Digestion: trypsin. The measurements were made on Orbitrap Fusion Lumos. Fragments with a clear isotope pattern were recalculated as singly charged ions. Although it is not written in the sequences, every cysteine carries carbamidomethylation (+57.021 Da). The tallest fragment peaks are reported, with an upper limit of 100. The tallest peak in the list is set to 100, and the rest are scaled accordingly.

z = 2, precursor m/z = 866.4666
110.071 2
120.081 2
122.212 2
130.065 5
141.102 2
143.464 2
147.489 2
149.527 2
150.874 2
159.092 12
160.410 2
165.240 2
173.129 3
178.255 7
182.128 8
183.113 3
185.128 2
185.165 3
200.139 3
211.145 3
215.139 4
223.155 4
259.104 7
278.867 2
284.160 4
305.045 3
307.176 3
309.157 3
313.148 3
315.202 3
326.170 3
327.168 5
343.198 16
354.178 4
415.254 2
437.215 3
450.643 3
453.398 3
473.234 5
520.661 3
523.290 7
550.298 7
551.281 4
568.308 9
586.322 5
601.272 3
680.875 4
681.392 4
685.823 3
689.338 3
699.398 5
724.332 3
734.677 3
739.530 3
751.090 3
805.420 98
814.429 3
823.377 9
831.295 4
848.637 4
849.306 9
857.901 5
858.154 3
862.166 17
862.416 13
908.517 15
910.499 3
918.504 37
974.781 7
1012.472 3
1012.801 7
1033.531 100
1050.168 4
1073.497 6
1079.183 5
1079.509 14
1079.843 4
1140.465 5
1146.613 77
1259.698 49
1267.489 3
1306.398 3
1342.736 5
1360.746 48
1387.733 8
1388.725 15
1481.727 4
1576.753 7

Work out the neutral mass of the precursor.
From (m/z − 1.00728) × 2 we get 1730.919 Da.

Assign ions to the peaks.
185.128 y1, 805.420 y7, 918.504 y8, 1033.531 y9, 1146.613 y10, 1259.698 y11, 1360.746 y12, 680.875 y12^2, 259.104 b3, 473.234 b5, 586.322 b6, 699.398 b7, 814.429 b8, 1342.736 y12-H2O, 354.178 b4-H2O, 568.308 b6-H2O, 681.392 b7-H2O, 211.145 int LP, 215.139 int LT, 326.170 int DLP, 415.254 int SLTL, 110.071 immonium H

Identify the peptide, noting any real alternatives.
GNSLTLIDLPGHESLR(+10) (almost certain)